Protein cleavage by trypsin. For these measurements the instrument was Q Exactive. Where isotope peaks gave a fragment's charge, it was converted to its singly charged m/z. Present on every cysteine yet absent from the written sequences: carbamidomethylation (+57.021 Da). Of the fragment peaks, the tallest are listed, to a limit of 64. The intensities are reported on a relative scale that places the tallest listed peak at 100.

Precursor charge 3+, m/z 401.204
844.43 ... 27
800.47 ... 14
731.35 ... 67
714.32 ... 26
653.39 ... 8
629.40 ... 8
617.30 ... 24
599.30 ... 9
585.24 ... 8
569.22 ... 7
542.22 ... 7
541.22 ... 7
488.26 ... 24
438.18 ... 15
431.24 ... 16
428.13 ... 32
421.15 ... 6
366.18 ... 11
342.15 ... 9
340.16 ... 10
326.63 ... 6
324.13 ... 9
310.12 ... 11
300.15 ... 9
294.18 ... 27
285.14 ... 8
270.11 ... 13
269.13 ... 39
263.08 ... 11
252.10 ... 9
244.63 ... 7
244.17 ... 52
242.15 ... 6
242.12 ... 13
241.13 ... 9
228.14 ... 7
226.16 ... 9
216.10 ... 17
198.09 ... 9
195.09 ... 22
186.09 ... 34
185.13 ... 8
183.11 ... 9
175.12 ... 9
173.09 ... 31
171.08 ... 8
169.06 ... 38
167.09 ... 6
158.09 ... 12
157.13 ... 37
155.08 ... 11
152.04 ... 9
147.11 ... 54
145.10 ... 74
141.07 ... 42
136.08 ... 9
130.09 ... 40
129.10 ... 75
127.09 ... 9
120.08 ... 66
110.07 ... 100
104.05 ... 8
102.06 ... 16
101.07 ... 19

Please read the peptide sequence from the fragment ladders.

At charge 3+, a precursor m/z of 401.204 gives a neutral mass of 1200.590 Da.

We read the y series from the C-terminus, starting from water plus a proton (19.018):
y1 147.11: +128.09 = K
y2 294.18: +147.07 = F
y3 431.24: +137.06 = H
y4 488.26: +57.02 = G
y5 617.30: +129.04 = E
y6 731.35: +114.05 = N
y7 844.43: +113.08 = L/I
Beyond the last y ion, up to the whole peptide (MH+): 357.17 = an unresolved gap

Reading, N- to C-terminus: [gap 357.17]LNEGHFK (unresolved stretches are given as masses). Read L as L or I.

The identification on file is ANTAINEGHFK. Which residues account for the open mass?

The gap of 357.17 is ANTA, calculated 357.165.
Peptide mass: 1200.589 Da (calculated).

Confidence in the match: confident
Ions assigned:
147.11 y1
294.18 y2
431.24 y3
488.26 y4
244.63 y4++
617.30 y5
731.35 y6
366.18 y6++
844.43 y7
186.09 b2
129.10 y1-H2O
130.09 y1-NH3
599.30 y5-H2O
300.15 y5-H2O++
714.32 y6-NH3
169.06 b2-NH3
269.13 b3-H2O
270.11 b3-NH3
340.16 b4-H2O
158.09 a2
145.10 internal-TA-CO
155.08 internal-TA-H2O
157.13 internal-AI-CO
167.09 internal-GH-CO
173.09 internal-TA
185.13 internal-AI
195.09 internal-GH
198.09 internal-NT-H2O
216.10 internal-NT
228.14 internal-IN
285.14 internal-HF
324.13 internal-EGH
342.15 internal-GHF
438.18 internal-NEGH
102.06 immonium E
110.07 immonium H
120.08 immonium F